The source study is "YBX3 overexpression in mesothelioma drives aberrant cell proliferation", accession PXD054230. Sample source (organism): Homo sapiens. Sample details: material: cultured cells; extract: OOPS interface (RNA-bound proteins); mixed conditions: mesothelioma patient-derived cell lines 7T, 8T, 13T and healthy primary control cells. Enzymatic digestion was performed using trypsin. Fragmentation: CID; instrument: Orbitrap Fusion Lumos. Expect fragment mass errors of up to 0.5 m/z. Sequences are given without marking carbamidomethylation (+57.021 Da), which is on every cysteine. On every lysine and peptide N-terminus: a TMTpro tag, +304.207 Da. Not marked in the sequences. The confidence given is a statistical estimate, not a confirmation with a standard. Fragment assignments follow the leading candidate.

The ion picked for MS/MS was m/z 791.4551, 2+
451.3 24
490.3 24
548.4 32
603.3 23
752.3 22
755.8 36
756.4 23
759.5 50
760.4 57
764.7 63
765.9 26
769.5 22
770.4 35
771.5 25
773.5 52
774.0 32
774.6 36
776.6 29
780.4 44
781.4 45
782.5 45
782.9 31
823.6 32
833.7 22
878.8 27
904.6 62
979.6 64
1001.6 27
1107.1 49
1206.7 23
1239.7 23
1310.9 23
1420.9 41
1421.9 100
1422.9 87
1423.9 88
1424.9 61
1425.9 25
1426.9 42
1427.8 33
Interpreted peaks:
* 490.3 = y4 or b2
* 603.3 = b3
* 759.5 = b5
* 782.9 = precursor-H2O++
* 823.6 = y7
* 979.6 = y9
* 1206.7 = y11
* 1239.7 = b9
* 1310.9 = b10
Suggested sequence: ANLGVFSVFAPR (0.99)
Formula: C68[13C]7H117N17[15N]2O18; Precursor error: -2.7 ppm; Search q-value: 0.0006; From protein: Structural maintenance of chromosomes flexible hinge domain-containing protein 1 (SMCHD1, A6NHR9); Residues: 1325-1336; Organism: Homo sapiens; Precursor neutral mass: 1580.896 Da; Residues whose order the peaks leave open: N2-L3, G4-V5, F6-F9, P11-R12